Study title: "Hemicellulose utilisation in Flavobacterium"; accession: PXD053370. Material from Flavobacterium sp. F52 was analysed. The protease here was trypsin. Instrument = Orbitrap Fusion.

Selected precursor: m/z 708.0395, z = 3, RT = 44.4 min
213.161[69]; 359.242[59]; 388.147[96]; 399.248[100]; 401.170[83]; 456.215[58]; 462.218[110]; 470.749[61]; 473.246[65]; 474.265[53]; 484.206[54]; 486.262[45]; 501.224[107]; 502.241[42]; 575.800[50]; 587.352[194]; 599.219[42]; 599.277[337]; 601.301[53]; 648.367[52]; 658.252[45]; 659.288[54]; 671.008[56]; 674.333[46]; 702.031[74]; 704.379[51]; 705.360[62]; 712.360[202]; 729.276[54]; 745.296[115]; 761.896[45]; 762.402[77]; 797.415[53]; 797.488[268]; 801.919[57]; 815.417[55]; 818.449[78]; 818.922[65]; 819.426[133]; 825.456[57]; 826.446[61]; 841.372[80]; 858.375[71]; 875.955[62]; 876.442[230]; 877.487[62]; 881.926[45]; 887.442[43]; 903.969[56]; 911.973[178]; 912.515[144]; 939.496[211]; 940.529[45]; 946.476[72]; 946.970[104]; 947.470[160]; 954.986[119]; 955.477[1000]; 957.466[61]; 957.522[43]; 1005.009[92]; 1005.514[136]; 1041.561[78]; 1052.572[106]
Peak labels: 462.218 is y4, 599.277 is y5, 712.360 is y6, 825.456 is y7, 939.496 is y8, 1052.572 is y9, 705.360 is y12++, 761.896 is y13++, 818.922 is y14++, 876.442 is y15++, 911.973 is y16++, 955.477 is y17++, 1005.009 is y18++, 213.161 is b2, 486.262 is b5, 957.466 is b9, 946.476 is y17-H2O++, 946.970 is y17-NH3++, 702.031 is prec-H2O+++, 388.147 is int SADN, 762.402 is y13++ M+1, 947.470 is y17-NH3++ M+1, 1005.514 is y18++ M+1
Peptide: LVSADNLDELINLLHN(+0.98)EAK [95%]
Elemental formula: C92H152N24O33
Matched intensity: 54%
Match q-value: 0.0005
Observed mass: 2121.097 Da
Residues whose order the peaks leave open: D8-E9, N16-K19